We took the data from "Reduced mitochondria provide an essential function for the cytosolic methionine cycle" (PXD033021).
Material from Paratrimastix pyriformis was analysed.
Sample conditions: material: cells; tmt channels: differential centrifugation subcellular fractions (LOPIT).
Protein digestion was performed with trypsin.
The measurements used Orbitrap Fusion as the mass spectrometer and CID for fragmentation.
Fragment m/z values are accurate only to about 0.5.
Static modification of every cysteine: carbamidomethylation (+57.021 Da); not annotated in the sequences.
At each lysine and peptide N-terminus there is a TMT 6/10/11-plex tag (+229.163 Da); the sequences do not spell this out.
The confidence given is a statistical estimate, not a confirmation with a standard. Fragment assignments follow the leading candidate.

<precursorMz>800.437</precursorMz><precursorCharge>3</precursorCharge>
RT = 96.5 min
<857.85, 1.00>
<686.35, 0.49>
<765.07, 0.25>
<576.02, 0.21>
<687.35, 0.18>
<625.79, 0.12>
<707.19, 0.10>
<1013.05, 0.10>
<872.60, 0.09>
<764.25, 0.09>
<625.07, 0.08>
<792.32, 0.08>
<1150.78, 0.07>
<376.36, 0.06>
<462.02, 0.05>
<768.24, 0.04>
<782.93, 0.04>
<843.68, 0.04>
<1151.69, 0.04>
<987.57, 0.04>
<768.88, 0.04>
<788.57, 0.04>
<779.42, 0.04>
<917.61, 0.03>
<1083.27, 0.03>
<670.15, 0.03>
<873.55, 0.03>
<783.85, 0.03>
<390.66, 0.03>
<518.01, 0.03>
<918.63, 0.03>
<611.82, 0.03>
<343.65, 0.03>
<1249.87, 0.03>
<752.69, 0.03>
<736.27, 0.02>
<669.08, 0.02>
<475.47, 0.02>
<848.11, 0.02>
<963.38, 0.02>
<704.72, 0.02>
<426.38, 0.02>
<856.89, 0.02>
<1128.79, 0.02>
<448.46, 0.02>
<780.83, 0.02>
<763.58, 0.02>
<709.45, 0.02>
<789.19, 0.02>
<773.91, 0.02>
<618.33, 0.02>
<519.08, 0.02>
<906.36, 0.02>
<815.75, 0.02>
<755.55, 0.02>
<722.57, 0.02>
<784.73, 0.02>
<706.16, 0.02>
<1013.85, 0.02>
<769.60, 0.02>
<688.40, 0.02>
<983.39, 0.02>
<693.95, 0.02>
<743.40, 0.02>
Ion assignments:
376.36 → y1 +K
475.47 → y2 +V
686.35 → y4 +PN
872.60 → y6 +GE
987.57 → y7 +D
426.38 → b7++
462.02 → b8++ +A
707.19 → b12++
764.25 → b13++ +D
857.85 → b15++ +GE
576.02 → b10++ or y8++
625.79 → y9++ or b11++
687.35 → y4 13C
873.55 → y6 13C
Peptide: THAIAGAALDVYDGEPNVK (prob. 0.99)
Share of listed intensity explained: 59% | Cleavages seen: 7 of 18 | Protein: Glyoxylate reductase (PAPYR_9595, A0ABQ8UBM3) | Position in protein: 238-256 | Neutral mass: 2398.289 Da | Residues the ladder does not order: T1-A7, L9-Y12, G14-E15, P16-N17